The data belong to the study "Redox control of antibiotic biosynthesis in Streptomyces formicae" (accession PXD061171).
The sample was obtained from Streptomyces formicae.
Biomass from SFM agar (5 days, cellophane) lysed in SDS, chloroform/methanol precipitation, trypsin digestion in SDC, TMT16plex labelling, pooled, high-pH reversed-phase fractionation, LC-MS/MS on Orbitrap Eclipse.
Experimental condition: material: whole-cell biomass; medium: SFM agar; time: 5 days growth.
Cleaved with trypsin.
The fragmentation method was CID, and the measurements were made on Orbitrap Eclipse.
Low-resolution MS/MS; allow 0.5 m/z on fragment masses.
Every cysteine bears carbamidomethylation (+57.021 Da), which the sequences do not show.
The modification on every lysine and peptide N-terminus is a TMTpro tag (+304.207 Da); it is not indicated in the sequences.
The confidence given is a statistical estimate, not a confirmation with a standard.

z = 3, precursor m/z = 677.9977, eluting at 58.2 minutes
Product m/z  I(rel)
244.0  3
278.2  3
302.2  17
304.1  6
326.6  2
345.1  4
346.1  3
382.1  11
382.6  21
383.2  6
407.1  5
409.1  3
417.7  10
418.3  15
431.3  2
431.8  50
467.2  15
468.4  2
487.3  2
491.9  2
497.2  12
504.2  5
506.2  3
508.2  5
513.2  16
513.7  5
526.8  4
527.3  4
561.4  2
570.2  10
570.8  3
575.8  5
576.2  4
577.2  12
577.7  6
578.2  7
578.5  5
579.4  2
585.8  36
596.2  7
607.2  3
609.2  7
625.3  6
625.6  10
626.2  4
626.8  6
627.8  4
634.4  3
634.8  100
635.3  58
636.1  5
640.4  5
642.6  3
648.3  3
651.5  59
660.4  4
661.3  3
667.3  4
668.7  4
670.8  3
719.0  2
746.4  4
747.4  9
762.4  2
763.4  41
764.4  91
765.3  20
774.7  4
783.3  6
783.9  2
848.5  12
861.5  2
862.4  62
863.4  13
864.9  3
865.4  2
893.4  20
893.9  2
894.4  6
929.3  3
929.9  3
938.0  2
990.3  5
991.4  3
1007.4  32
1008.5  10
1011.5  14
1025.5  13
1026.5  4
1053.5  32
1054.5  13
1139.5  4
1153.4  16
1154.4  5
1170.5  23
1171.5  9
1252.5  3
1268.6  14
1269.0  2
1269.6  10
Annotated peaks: 304.1 [y2], 382.6 [y6^2], 418.3 [b1], 431.8 [b5^2], 467.2 [y3], 504.2 [y8^2], 570.2 [b7^2], 585.8 [y9^2], 596.2 [y4], 634.8 [b8^2], 635.3 [b3 or y10^2], 667.3 [y5], 763.4 [b4], 764.4 [y6], 765.3 [y6 13C], 862.4 [b5], 863.4 [b5 13C], 864.9 [b12^2], 893.4 [y7], 1007.4 [y8], 1025.5 [b6], 1026.5 [b6 13C], 1153.4 [y9-NH3], 1154.4 [y9-NH3 13C], 1170.5 [y9], 1171.5 [y9 13C], 1268.6 [b8]
Top hit: ICGQVYNEPAEYER
Chance of being right: 99%
Modifications: only the fixed ones; Precursor error: +1.0 ppm; Intensity explained: 60%; Bonds covered: 10 of 13; Source protein: Isopenicillin N-epimerase (KY5_0714, A0A291Q2A3); Protein's organism: Streptomyces formicae; Residues the ladder does not order: C2-Q4, E13-R14